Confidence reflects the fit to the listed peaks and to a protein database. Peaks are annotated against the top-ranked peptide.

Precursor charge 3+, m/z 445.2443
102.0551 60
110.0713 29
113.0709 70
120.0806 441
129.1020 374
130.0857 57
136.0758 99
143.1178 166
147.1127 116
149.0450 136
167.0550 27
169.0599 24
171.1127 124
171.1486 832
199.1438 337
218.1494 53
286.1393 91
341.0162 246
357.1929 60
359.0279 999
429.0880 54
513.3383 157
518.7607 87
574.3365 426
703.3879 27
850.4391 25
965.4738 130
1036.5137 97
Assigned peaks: 147.1127 is y1 +K, 218.1494 is y2 +A, 574.3365 is y5 +PMK, 965.4738 is y8 +DFE, 1036.5137 is y9 +A, 518.7607 is y9(2+), 199.1438 is b2 +VV, 129.1020 is y1-H2O, 130.0857 is y1-NH3, 171.1486 is a2, 143.1178 is internal-VA-CO, 171.1127 is internal-VA, 286.1393 is internal-VAD, 357.1929 is internal-PMK, 102.0551 is Imm-E, 120.0806 is Imm-F
Ranked matches:
#1 VVVADFEPMKAK, confident
Chemical formula: C61H100N14O17S
Explained intensity: 65%
Backbone bonds with an ion: 6 of 11
Source protein: NAD-specific glutamate dehydrogenase (gdhB, Q88L55)

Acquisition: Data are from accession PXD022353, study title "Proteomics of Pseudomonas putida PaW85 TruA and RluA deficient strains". Organism(s): Pseudomonas putida KT2440. Conditions of this sample: strain: PaW85 (KT2440 isogenic); material: whole cells; genotype: rluA deletion; medium: M9 glucose + casamino acids; time: mid-log phase. The peptides come from proteins digested with trypsin. Which instrument? LTQ Orbitrap XL.